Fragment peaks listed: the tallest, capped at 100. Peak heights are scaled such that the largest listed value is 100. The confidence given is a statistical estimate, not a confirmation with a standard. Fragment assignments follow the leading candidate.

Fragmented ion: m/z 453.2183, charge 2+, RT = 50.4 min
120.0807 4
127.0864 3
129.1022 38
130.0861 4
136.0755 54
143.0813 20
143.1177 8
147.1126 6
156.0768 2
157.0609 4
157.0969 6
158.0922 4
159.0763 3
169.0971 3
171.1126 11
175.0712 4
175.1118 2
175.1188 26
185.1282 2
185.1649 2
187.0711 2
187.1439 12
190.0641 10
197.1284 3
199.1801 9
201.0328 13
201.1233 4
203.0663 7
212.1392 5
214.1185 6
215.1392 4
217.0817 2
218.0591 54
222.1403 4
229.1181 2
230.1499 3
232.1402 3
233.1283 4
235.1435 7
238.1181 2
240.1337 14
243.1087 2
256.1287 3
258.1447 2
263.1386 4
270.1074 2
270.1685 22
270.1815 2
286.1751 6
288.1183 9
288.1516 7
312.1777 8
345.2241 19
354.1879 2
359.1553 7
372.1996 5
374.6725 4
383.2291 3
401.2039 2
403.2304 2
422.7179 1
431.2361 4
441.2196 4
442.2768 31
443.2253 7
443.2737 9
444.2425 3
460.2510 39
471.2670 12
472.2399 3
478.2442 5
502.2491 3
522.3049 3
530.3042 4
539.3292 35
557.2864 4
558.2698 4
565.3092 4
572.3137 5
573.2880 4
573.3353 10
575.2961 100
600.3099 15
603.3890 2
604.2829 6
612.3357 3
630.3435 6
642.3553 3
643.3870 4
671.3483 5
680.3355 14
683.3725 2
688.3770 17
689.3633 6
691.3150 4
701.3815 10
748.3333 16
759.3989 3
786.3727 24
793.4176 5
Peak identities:
129.1022 → y1-H2O
130.0861 → y1-NH3
143.1177 → a2
147.1126 → y1
171.1126 → b2
243.1087 → b4-NH3(2+)
288.1516 → y4(2+)
557.2864 → y4-H2O
558.2698 → y4-NH3
575.2961 → y4
Possible identities:
- GLC[+57.0215]K[+43.0058]C[+57.0215]PK	60%
- GC[+57.0215]IPTMAR	15%
More than one sequence is compatible with the scan.

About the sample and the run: Sample organism: Homo sapiens. Sample conditions: strain: LX-2; material: hepatic stellate cells (live-cell labeling); comparison: 10 µM DP-PT probe versus no-probe control. Digestion: trypsin. The peptide ions were fragmented by HCD; the mass spectrometer was Q Exactive.